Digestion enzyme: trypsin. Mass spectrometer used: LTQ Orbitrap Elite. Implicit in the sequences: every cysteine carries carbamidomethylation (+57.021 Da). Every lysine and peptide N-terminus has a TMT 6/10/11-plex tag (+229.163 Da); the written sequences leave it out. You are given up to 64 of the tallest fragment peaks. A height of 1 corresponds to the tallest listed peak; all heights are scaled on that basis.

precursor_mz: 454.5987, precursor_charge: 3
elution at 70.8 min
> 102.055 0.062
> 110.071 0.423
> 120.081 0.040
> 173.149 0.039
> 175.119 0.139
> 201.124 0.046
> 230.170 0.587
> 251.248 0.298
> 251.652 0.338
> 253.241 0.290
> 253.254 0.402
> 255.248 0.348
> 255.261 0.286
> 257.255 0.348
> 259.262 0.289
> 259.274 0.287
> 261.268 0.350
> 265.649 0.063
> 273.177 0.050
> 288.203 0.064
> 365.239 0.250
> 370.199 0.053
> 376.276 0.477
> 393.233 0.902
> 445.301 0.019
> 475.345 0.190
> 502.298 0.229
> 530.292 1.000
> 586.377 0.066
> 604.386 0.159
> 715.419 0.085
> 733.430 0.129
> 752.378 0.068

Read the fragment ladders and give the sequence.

The precursor ion at m/z 454.5987 carries charge 3+, so its neutral mass is 1360.774 Da.

y fragments, read from the C-terminus, starting with one water and one proton (19.018):
y1 376.276: +357.258 = K(+229.16)
y2 475.345: +99.069 = V
y3 604.386: +129.041 = E
y4 733.430: +129.044 = E
From the final y ion to the full peptide (MH+): 628.35 = a stretch of undetermined residues

For the b series, read from the N-terminus and start from a proton (1.007):
b1 393.233: +392.226 = Y with the terminal +229.16
b2 530.292: +137.059 = H

From b 530.292, y 733.430 and the neutral mass: 99.07 = V

The matching sequence is YHVEEVK, which has a calculated mass of 1360.776 Da.

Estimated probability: 0.99
Labelled peaks:
530.292 b2
393.233 b1
230.170 whole tag
376.276 y1
110.071 imm H
365.239 a1
502.298 a2
475.345 y2
604.386 y3
733.430 y4
715.419 y4-H2O
586.377 y3-H2O
265.649 b2++
102.055 imm E